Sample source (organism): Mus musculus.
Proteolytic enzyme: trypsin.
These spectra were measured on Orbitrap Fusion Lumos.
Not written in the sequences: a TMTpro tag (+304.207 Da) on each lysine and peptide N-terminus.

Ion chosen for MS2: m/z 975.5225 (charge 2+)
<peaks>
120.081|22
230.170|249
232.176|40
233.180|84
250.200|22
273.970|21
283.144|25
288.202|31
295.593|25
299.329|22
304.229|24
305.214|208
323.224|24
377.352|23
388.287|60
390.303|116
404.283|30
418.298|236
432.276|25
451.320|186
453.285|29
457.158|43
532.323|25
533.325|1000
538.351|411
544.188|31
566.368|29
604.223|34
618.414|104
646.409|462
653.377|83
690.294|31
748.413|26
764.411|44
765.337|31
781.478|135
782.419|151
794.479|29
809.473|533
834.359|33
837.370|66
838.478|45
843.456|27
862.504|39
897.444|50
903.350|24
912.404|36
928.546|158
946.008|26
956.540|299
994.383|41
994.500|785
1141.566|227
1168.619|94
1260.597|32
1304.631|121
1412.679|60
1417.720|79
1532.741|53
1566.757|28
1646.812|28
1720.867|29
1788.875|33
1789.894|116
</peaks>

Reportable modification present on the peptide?
No modifications to list.

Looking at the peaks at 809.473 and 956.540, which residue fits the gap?
A residue mass of 147.068, that of phenylalanine (F), matches the observed gap of 147.067.

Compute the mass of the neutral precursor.
The calculation (m/z − 1.00728) × 2 returns 1949.030 Da.

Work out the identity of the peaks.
[(451.32, "y1"), (538.35, "y2"), (653.38, "y3"), (782.42, "y4"), (897.44, "y5"), (994.50, "y6"), (1141.57, "y7"), (1304.63, "y8"), (1417.72, "y9"), (1532.74, "y10"), (418.30, "b1"), (533.33, "b2"), (646.41, "b3"), (809.47, "b4"), (956.54, "b5"), (1168.62, "b7"), (1412.68, "b9"), (764.41, "y4-H2O"), (390.30, "a1"), (618.41, "a3"), (781.48, "a4"), (928.55, "a5"), (457.16, "internal PDED"), (544.19, "internal PDEDS"), (120.08, "immonium F"), (305.21, "whole tag")]

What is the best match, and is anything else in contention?
LDIYFPDEDSK
Estimated confidence: 99%
Competing matches: none

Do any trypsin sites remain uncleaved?
No.

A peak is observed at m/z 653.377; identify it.
m/z 653.377 is assigned as y3, that is, the last 3 residues (DSK), charge 1+.

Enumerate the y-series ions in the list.
y1, y2, y3, y4, y5, y6, y7, y8, y9 and y10.